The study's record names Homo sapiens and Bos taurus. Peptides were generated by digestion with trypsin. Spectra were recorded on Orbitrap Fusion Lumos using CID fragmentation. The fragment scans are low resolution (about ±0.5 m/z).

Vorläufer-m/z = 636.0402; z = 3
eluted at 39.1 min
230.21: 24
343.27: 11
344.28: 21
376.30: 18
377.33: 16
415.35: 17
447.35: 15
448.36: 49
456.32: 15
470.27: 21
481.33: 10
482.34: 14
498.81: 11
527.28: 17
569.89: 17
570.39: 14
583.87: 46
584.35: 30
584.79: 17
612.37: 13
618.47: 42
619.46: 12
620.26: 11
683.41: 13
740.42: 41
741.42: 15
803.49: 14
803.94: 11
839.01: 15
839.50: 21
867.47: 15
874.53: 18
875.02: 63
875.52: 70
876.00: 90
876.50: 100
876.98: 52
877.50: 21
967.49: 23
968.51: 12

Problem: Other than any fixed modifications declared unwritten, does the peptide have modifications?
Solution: Yes, specifically a TMT 6/10/11-plex tag on the N-terminus, a TMT 6/10/11-plex tag on K3 and a TMT 6/10/11-plex tag on K13.

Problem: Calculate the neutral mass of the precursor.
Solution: 1905.099 Da, obtained as 3 × (m/z − 1.00728).

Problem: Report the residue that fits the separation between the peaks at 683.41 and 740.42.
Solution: The gap equals 57.01 and corresponds to glycine (G), which has a residue mass of 57.02.

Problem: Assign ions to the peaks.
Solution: {"y(1) +K[+229.1629]": 376.30, "y(4) +GSY": 683.41, "y(5) +G": 740.42, "y(8) +GGL": 967.49, "y(12)++": 803.49, "b(5)++": 470.27, "b(6)++ +G": 498.81, "b(7)++ +G": 527.28, "b(8)++ +L": 583.87, "b(9)++ +G": 612.37, "y(5) M+1": 741.42, "y(8) M+1": 968.51}

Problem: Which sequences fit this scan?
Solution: [+229.1629]-AGK[+229.1629]SHGGLGGSYK[+229.1629]
ID confidence: 99%
Other contenders: -